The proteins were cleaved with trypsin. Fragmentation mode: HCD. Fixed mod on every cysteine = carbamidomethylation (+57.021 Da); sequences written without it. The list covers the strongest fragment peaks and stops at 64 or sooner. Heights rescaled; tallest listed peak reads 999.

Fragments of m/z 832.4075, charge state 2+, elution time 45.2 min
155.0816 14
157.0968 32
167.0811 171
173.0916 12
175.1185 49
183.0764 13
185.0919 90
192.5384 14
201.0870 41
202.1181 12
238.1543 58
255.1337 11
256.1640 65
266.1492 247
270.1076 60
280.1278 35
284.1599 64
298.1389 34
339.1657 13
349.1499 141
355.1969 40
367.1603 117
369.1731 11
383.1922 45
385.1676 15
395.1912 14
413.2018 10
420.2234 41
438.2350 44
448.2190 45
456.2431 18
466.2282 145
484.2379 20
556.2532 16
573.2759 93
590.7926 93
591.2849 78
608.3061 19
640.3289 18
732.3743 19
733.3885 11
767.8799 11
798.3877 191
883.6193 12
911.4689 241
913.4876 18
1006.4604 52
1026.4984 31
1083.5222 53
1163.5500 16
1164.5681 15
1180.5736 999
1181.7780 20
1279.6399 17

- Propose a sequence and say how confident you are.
  1. EAPSVPGDLPQPWDR (99%)

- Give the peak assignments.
  y_1 = 175.1185, y_4 = 573.2759, y_6 = 798.3877, y_7 = 911.4689, y_7++ = 456.2431, y_8 = 1026.4984, y_9 = 1083.5222, y_10 = 1180.5736, y_10++ = 590.7926, y_11 = 1279.6399, y_11++ = 640.3289, y_13++ = 732.3743, y_14++ = 767.8799, b_2 = 201.0870, b_3 = 298.1389, b_4 = 385.1676, b_5 = 484.2379, y_4-NH3 = 556.2532, y_10-NH3 = 1163.5500, b_2-H2O = 183.0764, b_3-H2O = 280.1278, b_4-H2O = 367.1603, b_5-H2O = 466.2282, a_2 = 173.0916, int. PG = 155.0816, int. PS-CO = 157.0968, int. PS-H2O = 167.0811, int. PS = 185.0919, int. PSV-H2O = 266.1492, int. PGD = 270.1076, int. PSV = 284.1599, int. APSV = 355.1969, int. VPGD = 369.1731, int. PGDL = 383.1922, int. PSVPG = 438.2350, int. PGDLPQ = 608.3061

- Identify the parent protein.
  Zinc finger protein SNAI3 (SNAI3, Q3KNW1), residues 47 to 61.

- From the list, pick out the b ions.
  b2, b3, b4 and b5.